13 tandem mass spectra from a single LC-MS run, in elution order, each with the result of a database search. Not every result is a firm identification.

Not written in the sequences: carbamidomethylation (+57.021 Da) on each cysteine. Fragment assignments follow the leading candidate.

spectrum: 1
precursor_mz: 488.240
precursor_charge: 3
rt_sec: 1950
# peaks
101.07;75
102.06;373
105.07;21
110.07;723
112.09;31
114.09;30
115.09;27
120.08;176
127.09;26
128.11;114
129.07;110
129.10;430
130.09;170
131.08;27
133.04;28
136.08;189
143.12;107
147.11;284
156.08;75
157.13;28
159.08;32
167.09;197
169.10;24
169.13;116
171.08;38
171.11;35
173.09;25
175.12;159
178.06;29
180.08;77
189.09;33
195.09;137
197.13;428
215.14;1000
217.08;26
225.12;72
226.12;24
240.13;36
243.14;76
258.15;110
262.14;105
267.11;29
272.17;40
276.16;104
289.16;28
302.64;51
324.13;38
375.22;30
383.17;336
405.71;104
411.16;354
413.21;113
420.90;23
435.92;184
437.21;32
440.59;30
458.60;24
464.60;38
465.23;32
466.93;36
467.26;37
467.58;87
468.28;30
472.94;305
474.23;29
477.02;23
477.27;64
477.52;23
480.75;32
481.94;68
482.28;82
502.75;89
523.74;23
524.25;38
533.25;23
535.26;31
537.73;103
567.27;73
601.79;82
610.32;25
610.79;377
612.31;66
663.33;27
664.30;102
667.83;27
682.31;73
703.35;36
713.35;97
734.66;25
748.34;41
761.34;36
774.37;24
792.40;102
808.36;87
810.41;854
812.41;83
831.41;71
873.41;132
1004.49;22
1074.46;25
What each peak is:
147.11: y1 +K
276.16: y2 +E
413.21: y3 +H
612.31: y5 +AQ
713.35: y6 +T
810.41: y7 +P
405.71: y7^2
474.23: y8^2 +H
1004.49: y9 +G
502.75: y9^2
567.27: y10^2 +E
610.79: y11^2 +S
243.14: b2 +(ac)-SL
129.10: y1-18
130.09: y1-17
258.15: y2-18
524.25: y4-17
792.40: y7-18
465.23: y8-18^2
601.79: y11-18^2
225.12: b2-18
102.06: a1
215.14: a2
167.09: internal-GH-28
173.09: internal-TA
189.09: internal-SE-28
195.09: internal-GH
217.08: internal-SE
267.11: internal-HE
324.13: internal-EGH
411.16: internal-SEGH
535.26: internal-PTAQH
664.30: internal-PTAQHE
101.07: imm(Q)
110.07: imm(H)
Putative peptide: (ac)-SLSEGHPTAQHEK
Certainty: 99%
Close rivals: none found
PTMs: acetylation on the N-terminus

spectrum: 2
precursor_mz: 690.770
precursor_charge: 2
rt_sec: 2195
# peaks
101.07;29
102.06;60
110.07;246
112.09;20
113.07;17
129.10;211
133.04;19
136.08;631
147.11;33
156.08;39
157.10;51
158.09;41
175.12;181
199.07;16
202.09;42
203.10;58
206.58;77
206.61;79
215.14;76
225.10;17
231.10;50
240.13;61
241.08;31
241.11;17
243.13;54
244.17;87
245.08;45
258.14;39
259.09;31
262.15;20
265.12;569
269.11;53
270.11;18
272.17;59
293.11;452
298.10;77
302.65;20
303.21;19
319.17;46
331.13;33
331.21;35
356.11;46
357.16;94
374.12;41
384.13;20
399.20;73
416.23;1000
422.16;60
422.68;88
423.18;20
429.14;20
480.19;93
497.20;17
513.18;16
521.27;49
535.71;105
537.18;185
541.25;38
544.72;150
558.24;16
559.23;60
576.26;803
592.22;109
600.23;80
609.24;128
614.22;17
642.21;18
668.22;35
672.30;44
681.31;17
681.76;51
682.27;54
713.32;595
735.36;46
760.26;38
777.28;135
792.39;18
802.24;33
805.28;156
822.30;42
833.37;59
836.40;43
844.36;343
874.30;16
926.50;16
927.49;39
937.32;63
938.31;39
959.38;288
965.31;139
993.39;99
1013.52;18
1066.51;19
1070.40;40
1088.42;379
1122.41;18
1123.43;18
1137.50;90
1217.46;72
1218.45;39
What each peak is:
175.12: y1 +R
262.15: y2 +S
319.17: y3 +G
416.23: y4 +P
576.26: y5 +C
713.32: y6 +H
357.16: y6^2
844.36: y7 +M
422.68: y7^2
959.38: y8 +D
480.19: y8^2
1088.42: y9 +E
544.72: y9^2
1217.46: y10 +E
609.24: y10^2
293.11: b2 +YE
422.16: b3 +E
537.18: b4 +D
668.22: b5 +M
805.28: b6 +H
965.31: b7 +C
158.09: y1-17
399.20: y4-17
558.24: y5-18
559.23: y5-17
535.71: y9-18^2
600.23: y10-18^2
265.12: a2
777.28: a6
937.32: a7
681.76: precursor-18^2
231.10: internal-EE-28
241.08: internal-EE-18
241.11: internal-MH-28
245.08: internal-ED
259.09: internal-EE
269.11: internal-MH
298.10: internal-HC
356.11: internal-EED-18
374.12: internal-EED
384.13: internal-DMH
429.14: internal-MHC
513.18: internal-EDMH
102.06: imm(E)
110.07: imm(H)
112.09: imm(R-17)
133.04: imm(C(cam))
136.08: imm(Y)
682.27: precursor-18^2+i
Putative peptide: YEEDMHCPGSR
Certainty: 99%
Close rivals: none found
PTMs: only the fixed ones

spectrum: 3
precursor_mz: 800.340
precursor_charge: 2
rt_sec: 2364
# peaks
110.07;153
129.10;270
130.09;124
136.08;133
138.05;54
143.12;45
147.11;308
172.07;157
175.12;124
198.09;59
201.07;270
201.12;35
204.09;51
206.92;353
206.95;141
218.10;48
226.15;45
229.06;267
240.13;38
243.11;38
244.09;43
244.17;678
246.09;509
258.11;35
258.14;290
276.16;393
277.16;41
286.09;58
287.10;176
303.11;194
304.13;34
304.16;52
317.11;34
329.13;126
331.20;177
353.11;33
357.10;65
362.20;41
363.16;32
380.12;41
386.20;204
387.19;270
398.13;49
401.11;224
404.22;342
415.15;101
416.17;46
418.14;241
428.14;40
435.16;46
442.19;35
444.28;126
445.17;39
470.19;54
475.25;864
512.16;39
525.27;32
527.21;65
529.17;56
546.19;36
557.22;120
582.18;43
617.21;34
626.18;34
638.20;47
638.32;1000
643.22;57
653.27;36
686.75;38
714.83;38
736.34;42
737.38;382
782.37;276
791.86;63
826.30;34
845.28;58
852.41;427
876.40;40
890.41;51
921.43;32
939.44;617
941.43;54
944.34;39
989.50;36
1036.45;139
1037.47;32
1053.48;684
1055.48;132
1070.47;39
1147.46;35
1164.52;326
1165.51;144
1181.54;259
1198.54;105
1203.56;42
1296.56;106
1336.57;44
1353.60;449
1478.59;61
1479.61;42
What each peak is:
147.11: y1 +K
276.16: y2 +E
404.22: y3 +Q
475.25: y4 +A
638.32: y5 +Y
737.38: y6 +V
852.41: y7 +D
939.44: y8 +S
1053.48: y9 +N
1181.54: y10 +Q
1296.56: y11 +D
1353.60: y12 +G
246.09: b2 +MN
303.11: b3 +G
418.14: b4 +D
546.19: b5 +Q
129.10: y1-18
130.09: y1-17
258.14: y2-18
386.20: y3-18
387.19: y3-17
921.43: y8-18
1036.45: y9-17
1164.52: y10-17
1336.57: y12-17
229.06: b2-17
286.09: b3-17
401.11: b4-17
529.17: b5-17
643.22: b6-17
845.28: b8-17
944.34: b9-17
218.10: a2
172.07: internal-NG
243.11: internal-QN
244.09: internal-DQ
258.11: internal-QE
287.10: internal-NGD
317.11: internal-NSD
363.16: internal-YAQ
415.15: internal-NGDQ
445.17: internal-DQNS
136.08: imm(Y)
Putative peptide: MNGDQNSDVYAQEK via the M+1 peak
Certainty: 90%
Close rivals: none found
PTMs: none

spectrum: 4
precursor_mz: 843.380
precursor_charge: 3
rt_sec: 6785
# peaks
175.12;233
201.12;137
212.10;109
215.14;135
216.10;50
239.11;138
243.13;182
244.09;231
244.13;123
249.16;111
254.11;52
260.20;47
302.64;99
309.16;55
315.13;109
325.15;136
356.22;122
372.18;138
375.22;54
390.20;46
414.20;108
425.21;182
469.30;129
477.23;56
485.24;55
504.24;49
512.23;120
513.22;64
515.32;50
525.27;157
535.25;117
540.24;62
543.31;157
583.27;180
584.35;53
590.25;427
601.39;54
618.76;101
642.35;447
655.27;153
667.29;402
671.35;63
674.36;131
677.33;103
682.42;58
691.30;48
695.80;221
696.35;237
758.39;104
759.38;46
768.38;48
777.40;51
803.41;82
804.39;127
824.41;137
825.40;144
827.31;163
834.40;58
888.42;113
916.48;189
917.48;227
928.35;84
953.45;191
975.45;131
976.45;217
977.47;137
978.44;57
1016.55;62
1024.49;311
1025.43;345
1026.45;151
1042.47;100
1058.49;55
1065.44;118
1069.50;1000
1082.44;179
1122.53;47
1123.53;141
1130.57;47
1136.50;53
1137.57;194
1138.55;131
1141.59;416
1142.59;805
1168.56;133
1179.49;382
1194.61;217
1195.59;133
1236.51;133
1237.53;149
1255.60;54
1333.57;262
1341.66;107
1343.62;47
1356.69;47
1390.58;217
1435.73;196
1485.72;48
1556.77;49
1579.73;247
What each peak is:
175.12: y1 +R
425.21: y3 +YS
540.24: y4 +D
655.27: y5 +D
827.31: y7 +GD
928.35: y8 +T
1025.43: y9 +P
513.22: y9^2
1082.44: y10 +G
1179.49: y11 +P
590.25: y11^2
1236.51: y12 +G
618.76: y12^2
1333.57: y13 +P
667.29: y13^2
1390.58: y14 +G
695.80: y14^2
239.11: b2 +TH
512.23: b4 +CL
583.27: b5 +A
696.35: b6 +L
824.41: b7 +Q
953.45: b8 +E
477.23: b8^2
1024.49: b9 +A
1137.57: b10 +L
1194.61: b11 +G
1136.50: y22-17^2
504.24: b9-17^2
1485.72: b15-17
212.10: internal-GPG
309.16: internal-GPGP
Putative peptide: THCLALQEALGPGPGPTGDDDYSR via the M+1 peak
Certainty: 90%
Close rivals: none found
PTMs: only the fixed ones

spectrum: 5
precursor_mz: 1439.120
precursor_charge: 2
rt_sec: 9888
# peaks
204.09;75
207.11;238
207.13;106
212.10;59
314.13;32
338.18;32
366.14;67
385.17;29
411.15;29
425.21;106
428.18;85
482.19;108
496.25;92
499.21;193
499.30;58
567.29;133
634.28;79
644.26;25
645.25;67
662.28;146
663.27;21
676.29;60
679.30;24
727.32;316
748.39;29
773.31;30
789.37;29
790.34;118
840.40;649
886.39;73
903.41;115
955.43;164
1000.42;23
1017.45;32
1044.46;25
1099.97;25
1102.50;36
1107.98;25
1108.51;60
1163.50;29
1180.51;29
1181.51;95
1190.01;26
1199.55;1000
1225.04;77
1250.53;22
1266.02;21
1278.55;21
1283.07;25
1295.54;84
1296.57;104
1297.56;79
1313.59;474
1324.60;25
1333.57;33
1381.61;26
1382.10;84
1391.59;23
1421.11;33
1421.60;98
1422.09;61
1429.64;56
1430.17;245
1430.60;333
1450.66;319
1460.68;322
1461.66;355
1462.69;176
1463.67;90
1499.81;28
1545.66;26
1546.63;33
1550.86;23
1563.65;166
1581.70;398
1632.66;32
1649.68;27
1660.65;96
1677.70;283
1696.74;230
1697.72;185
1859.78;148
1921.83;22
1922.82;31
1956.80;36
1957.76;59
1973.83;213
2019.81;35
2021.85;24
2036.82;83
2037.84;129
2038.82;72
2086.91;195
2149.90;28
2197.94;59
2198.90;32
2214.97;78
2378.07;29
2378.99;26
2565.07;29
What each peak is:
338.18: y2 +YR
425.21: y3 +S
496.25: y4 +A
567.29: y5 +A
727.32: y6 +C
840.40: y7 +I
955.43: y8 +D
1102.50: y9 +F
1199.55: y10 +P
1313.59: y11 +N
1450.66: y12 +H
1581.70: y13 +M
1696.74: y14 +D
1859.78: y15 +Y
1973.83: y16 +N
2086.91: y17 +L
2214.97: y18 +Q
1107.98: y18^2
2378.07: y19 +Y
1225.04: y20^2 +A
1381.61: y23^2 +PTD
212.10: b2 +NP
428.18: b4 +TD
499.21: b5 +A
662.28: b6 +Y
790.34: b7 +Q
903.41: b8 +L
1017.45: b9 +N
1180.51: b10 +Y
1295.54: b11 +D
1563.65: b13 +MH
1677.70: b14 +N
1921.83: b16 +PF
2036.82: b17 +D
2149.90: b18 +I
1296.57: y11-17
1956.80: y16-17
2197.94: y18-17
411.15: b4-17
482.19: b5-17
644.26: b6-18
645.25: b6-17
773.31: b7-17
886.39: b8-17
1000.42: b9-17
1163.50: b10-17
1278.55: b11-17
1545.66: b13-18
1546.63: b13-17
1660.65: b14-17
2019.81: b17-17
634.28: a6
1429.64: precursor-18^2
314.13: internal-PTD
385.17: internal-PTDA
676.29: internal-PTDAYQ
1181.51: b10+i
1382.10: y23^2+i
Putative peptide: NPTDAYQLNYDMHNPFDICAASYR via the M+1 peak
Certainty: 90%
Close rivals: none found
PTMs: only the fixed ones

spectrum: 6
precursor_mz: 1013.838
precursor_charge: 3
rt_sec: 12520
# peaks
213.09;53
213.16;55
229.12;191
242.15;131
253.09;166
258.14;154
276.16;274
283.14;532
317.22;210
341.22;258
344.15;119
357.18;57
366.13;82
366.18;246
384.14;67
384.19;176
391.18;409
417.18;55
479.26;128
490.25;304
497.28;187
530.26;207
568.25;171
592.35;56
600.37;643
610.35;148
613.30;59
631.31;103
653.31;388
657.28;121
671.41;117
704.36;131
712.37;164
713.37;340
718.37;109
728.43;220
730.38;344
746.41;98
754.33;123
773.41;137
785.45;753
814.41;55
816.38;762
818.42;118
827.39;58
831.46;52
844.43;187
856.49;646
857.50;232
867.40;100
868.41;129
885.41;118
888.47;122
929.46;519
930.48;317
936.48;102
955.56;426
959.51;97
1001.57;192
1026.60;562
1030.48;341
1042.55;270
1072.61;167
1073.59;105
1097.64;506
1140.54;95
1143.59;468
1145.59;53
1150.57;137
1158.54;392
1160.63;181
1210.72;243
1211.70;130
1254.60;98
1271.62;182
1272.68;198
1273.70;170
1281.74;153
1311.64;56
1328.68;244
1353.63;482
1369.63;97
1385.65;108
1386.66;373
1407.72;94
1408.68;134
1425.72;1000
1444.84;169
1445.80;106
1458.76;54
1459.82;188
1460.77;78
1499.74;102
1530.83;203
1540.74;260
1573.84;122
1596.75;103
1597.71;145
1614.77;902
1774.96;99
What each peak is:
276.16: y2 +EK
391.18: y3 +D
490.25: y4 +V
653.31: y5 +Y
816.38: y6 +Y
929.46: y7 +I
1042.55: y8 +L
1143.59: y9 +T
1328.68: y11 +GQ
1425.72: y12 +P
713.37: y12^2
1540.74: y13 +D
417.18: b3 +(ac)-KMD
530.26: b4 +L
631.31: b5 +T
730.38: b6 +V
844.43: b7 +N
1030.48: b9 +GE
1158.54: b10 +Q
1271.62: b11 +L
1386.66: b12 +D
1499.74: b13 +L
1614.77: b14 +D
258.14: y2-18
1311.64: y11-17
1407.72: y12-18
704.36: y12-18^2
818.42: y14-18^2
613.30: b5-18
712.37: b6-18
357.18: b6-17^2
827.39: b7-17
1140.54: b10-18
1254.60: b11-17
1369.63: b12-17
1596.75: b14-18
213.09: internal-DP
229.12: internal-DL
242.15: internal-QL
283.14: internal-PGQ
344.15: internal-DLD
384.19: internal-PGQT
Putative peptide: (ac)-KMDLTVNGEQLDLDPGQTLIYYVDEK
Certainty: 99%
Close rivals: none found
PTMs: acetylation on the N-terminus

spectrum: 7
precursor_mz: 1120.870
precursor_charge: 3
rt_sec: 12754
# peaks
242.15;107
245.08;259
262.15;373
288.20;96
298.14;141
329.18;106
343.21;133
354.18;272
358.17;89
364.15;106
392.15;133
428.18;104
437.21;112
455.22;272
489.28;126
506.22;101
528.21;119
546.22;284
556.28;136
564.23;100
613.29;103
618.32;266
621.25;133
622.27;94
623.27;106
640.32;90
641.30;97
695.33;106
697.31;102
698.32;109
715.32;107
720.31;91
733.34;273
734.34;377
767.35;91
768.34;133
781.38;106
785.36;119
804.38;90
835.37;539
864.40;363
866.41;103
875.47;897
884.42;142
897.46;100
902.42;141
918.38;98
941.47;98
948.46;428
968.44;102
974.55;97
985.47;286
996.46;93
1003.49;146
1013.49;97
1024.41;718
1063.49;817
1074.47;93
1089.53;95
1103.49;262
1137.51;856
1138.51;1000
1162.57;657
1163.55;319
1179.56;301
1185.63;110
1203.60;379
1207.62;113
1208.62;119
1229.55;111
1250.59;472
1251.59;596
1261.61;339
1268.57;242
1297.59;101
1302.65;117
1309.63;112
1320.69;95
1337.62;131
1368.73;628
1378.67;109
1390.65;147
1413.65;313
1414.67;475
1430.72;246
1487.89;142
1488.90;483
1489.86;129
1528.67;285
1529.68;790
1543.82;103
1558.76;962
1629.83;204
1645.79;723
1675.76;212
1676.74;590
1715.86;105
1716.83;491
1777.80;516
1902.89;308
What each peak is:
262.15: y2 +SR
506.22: y4 +ED
621.25: y5 +D
734.34: y6 +L
835.37: y7 +T
948.46: y8 +L
1063.49: y9 +D
1162.57: y10 +V
1261.61: y11 +V
1390.65: y12 +E
1558.76: y14 +PA
1645.79: y15 +S
1716.83: y16 +A
1902.89: y17 +W
1179.56: y21^2
358.17: b3 +QTQ
902.42: b8
1003.49: b9 +T
428.18: b4-17
785.36: b7-18
884.42: b8-18
985.47: b9-18
298.14: internal-PAE
Putative peptide: QTQSWTAVTPQ(deam)QTWASPAEVVDLTLDEDSR
Certainty: 45%
Close rivals: QTQSWTAVTPQQ(deam)TWASPAEVVDLTLDEDSR - 45%; QTQSWTAVTPQQTWASPAEVVDLTLDEDSR via the M+1 peak - 5%

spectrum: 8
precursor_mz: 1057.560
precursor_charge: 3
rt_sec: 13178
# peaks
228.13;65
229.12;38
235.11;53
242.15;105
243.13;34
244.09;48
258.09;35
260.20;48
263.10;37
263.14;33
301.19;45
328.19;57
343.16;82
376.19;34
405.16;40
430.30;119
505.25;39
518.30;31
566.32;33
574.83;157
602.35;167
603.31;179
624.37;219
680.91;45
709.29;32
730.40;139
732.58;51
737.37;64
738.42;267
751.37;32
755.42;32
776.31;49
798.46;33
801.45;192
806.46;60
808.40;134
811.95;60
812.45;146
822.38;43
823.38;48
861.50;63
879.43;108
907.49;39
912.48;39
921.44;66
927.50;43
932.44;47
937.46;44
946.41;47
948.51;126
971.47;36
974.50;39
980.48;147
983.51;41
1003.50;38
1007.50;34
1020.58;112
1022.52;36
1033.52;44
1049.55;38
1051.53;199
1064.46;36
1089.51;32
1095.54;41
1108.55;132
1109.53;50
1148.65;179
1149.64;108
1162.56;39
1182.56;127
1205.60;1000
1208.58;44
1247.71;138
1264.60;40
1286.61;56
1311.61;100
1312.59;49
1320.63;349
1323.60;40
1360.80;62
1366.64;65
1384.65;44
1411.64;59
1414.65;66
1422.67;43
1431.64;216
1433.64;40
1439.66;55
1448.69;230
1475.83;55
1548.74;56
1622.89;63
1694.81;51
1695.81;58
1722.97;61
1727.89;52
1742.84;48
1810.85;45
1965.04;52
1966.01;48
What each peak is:
260.20: y2 +IK
430.30: y4 +GL
602.35: y6 +GD
730.40: y7 +Q
801.45: y8 +A
948.51: y9 +F
1108.55: y10 +C
1205.60: y11 +P
603.31: y11^2
1320.63: y12 +D
1448.69: y13 +Q
1694.81: y15 +FV
806.46: b6
1020.58: b8 +TL
1148.65: b9 +Q
574.83: b9^2
1247.71: b10 +V
624.37: b10^2
1360.80: b11 +L
680.91: b11^2
1475.83: b12 +D
738.42: b12^2
1622.89: b13 +F
811.95: b13^2
861.50: b14^2 +V
1965.04: b16 +QD
1431.64: y13-17
566.32: b9-17^2
1051.53: precursor-17^3
228.13: internal-QV
229.12: internal-LD
235.11: internal-DF-28
242.15: internal-QL
244.09: internal-QD
258.09: internal-PC
263.10: internal-DF
328.19: internal-VLD
343.16: internal-VQD
376.19: internal-LDF
405.16: internal-PCF
812.45: b13^2+i
1695.81: y15+i
Putative peptide: KLWHQLTLQVLDFVQDPCFAQGDGLIK via the M+1 peak
Certainty: 90%
Close rivals: none found
PTMs: only the fixed ones

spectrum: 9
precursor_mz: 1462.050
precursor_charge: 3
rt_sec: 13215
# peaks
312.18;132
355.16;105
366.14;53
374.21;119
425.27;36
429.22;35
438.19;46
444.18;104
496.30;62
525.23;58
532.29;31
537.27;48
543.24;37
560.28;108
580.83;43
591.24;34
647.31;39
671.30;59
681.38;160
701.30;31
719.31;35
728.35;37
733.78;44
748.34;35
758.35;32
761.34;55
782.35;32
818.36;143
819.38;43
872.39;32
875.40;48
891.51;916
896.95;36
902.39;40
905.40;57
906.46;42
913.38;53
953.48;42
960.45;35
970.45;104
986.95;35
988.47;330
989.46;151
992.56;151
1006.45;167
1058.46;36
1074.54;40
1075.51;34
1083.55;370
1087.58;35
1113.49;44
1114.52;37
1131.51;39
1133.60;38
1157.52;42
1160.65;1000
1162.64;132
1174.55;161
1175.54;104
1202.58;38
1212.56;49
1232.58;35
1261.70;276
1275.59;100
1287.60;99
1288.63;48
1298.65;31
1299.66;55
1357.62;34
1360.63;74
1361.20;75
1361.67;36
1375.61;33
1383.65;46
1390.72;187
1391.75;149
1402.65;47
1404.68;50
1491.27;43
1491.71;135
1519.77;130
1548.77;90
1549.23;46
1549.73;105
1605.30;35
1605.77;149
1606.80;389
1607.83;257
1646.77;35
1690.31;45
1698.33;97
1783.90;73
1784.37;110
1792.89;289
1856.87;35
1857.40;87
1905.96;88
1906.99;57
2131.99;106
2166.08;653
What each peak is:
312.18: y2 +HR
425.27: y3 +I
496.30: y4 +A
681.38: y6 +GQ
891.51: y8 +PI
992.56: y9 +T
1160.65: y11 +PA
580.83: y11^2
1261.70: y12 +T
1390.72: y13 +E
1519.77: y14 +E
1606.80: y15 +S
1792.89: y16 +W
896.95: y16^2
1905.96: y17 +L
953.48: y17^2
2166.08: y19 +PY
1083.55: y19^2
1361.20: y24^2
1404.68: y25^2 +S
1491.71: y27^2 +SS
1549.23: y28^2 +D
1605.77: y29^2 +L
1783.90: y32^2 +GIW
1857.40: y33^2 +F
543.24: b5
671.30: b6 +Q
818.36: b7 +F
875.40: b8 +G
988.47: b9 +I
1174.55: b10 +W
1402.65: b12 +LD
1074.54: y19-18^2
1690.31: y30-17^2
525.23: b5-18
970.45: b9-18
1157.52: b10-17
374.21: internal-PYL
560.28: internal-PYLW
1549.73: y28^2+i
Putative peptide: VQADEQFGIWLDSSSPEQ(deam)TVPYLWSEETPATPIGQAIHR
Certainty: 98%
Close rivals: none found
PTMs: deamidation on Q18

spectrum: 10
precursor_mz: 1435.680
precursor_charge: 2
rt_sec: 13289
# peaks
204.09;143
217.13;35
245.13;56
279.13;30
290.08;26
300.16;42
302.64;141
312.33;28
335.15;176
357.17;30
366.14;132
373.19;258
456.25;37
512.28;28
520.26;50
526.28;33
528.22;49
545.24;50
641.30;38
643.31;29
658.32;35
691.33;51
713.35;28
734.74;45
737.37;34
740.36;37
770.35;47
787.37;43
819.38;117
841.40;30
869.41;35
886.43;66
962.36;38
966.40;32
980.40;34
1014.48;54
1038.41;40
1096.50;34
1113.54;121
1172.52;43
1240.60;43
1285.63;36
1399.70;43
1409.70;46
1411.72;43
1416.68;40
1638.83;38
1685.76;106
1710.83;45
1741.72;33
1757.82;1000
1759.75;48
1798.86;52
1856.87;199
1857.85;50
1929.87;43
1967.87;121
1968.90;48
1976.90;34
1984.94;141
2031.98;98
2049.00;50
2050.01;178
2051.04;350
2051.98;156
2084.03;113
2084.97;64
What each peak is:
335.15: y2 +CR
691.33: y5 +QLD
819.38: y6 +Q
1416.68: y11
1757.82: y14 +PED
1856.87: y15 +V
1984.94: y16 +Q
2084.03: y17 +V
545.24: b5
658.32: b6 +L
787.37: b7 +E
886.43: b8 +V
1014.48: b9 +Q
1113.54: b10 +V
2051.98: b18
528.22: b5-17
641.30: b6-17
770.35: b7-17
869.41: b8-17
Putative peptide: GMENLLEVQVPEDVEQQLQQLDCR
Certainty: 90%
Close rivals: none found
PTMs: only the fixed ones

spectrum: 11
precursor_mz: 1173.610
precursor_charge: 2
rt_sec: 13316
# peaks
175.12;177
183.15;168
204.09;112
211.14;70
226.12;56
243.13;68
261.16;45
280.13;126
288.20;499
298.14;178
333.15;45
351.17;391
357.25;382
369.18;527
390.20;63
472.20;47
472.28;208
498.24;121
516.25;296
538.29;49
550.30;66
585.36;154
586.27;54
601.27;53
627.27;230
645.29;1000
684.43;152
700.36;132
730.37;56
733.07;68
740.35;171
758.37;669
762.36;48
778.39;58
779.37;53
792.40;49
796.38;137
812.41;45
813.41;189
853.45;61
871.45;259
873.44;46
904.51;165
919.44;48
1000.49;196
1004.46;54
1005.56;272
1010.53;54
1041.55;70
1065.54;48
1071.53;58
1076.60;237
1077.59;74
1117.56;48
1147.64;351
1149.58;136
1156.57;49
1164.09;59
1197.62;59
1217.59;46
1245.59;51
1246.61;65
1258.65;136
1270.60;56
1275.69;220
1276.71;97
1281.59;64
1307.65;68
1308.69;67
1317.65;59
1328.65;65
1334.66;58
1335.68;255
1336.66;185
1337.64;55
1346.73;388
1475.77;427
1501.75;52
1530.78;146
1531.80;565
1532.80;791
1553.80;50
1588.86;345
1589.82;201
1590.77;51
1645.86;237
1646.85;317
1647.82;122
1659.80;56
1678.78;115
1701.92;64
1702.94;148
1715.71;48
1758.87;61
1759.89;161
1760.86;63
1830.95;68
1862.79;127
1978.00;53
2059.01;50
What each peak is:
357.25: y3 +PIK
472.28: y4 +D
585.36: y5 +I
684.43: y6 +V
904.51: y8 +GY
1005.56: y9 +T
1076.60: y10 +A
1147.64: y11 +A
1275.69: y12 +Q
1346.73: y13 +A
1475.77: y14 +E
1588.86: y15 +L
1701.92: y16 +L
1830.95: y17 +E
298.14: b3 +(ac)-PGT
369.18: b4 +A
516.25: b5 +F
645.29: b6 +E
758.37: b7 +L
871.45: b8 +L
1000.49: b9 +E
1071.53: b10 +A
1258.65: y12-17
280.13: b3-18
351.17: b4-18
498.24: b5-18
627.27: b6-18
740.35: b7-18
853.45: b8-18
730.37: a7
183.15: internal-PI-28
211.14: internal-PI
243.13: internal-EL
390.20: internal-FEL
Putative peptide: (ac)-PGTAFELLEAQAATGYVIDPIK
Certainty: 99%
Close rivals: none found
PTMs: acetylation on the N-terminus

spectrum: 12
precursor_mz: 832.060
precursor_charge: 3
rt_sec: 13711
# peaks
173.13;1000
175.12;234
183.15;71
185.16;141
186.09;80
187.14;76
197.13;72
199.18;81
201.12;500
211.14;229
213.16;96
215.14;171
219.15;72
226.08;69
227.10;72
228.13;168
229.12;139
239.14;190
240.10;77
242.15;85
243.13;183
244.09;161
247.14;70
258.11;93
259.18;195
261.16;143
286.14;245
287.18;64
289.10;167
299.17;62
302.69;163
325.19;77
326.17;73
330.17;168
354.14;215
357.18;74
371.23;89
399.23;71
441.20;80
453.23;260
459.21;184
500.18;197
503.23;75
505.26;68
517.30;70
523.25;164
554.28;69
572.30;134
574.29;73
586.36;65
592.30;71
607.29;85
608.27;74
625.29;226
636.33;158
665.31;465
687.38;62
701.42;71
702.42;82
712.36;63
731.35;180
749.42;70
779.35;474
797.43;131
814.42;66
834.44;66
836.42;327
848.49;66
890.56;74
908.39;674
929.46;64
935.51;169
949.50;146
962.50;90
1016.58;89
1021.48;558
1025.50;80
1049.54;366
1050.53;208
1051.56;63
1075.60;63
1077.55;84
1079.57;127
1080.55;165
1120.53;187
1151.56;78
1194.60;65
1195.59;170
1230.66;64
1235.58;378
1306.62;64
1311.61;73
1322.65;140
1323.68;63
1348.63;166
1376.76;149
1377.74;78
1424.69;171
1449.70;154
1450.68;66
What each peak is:
175.12: y1 +R
453.23: y3 +FM
665.31: y5 +PD
779.35: y6 +N
908.39: y7 +E
1021.48: y8 +L
1120.53: y9 +V
1235.58: y10 +D
1348.63: y11 +L
1449.70: y12 +T
244.09: b2 +EN
226.08: b2-18
354.14: b3-18
625.29: b6-18
330.17: internal-TLD
357.18: internal-LEN
503.23: internal-CQLT
Putative peptide: ENQASICQLTLDVLENPDFMR via the M+1 peak
Certainty: 65%
Close rivals: ENQASICQ(deam)LTLDVLENPDFMR - 25%
Either deamidation, or the instrument picked a heavier isotope.

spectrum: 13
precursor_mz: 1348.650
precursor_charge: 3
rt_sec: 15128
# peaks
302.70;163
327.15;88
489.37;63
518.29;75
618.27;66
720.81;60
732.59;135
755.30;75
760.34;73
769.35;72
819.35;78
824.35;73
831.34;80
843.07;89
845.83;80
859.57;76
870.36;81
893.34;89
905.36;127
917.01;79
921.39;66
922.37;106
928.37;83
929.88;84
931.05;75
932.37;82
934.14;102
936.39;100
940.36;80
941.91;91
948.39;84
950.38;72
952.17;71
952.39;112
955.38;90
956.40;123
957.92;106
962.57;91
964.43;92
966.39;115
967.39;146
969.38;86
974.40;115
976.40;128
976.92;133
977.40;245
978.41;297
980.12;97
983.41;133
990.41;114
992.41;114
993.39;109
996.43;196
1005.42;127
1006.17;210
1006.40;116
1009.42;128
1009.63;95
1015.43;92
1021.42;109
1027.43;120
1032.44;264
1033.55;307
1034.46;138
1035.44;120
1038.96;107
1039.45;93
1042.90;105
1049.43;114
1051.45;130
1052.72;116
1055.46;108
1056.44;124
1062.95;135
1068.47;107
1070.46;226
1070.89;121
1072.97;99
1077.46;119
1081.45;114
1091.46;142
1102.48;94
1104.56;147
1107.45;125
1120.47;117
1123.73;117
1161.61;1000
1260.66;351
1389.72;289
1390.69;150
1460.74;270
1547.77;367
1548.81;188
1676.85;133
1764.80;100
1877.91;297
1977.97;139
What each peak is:
518.29: y4
1033.55: y9
1260.66: y12 +VGA
1389.72: y13 +E
1460.74: y14 +A
1547.77: y15 +S
1877.91: y18 +TTQ
964.43: b7
1051.45: b8 +S
1034.46: b17^2
760.34: b6-18
Putative peptide: EELDKYWSQQ(deam)IEESTTVVTTQSAEVGAAETTLTELR
Certainty: 45%
Close rivals: EELDKYWSQ(deam)QIEESTTVVTTQSAEVGAAETTLTELR - 35%; EELDKYWSQQIEESTTVVTTQSAEVGAAETTLTELR via the M+1 peak - 10%

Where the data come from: Taxon: Homo sapiens. The proteins underwent trypsin digestion. Peptide fragmentation: HCD.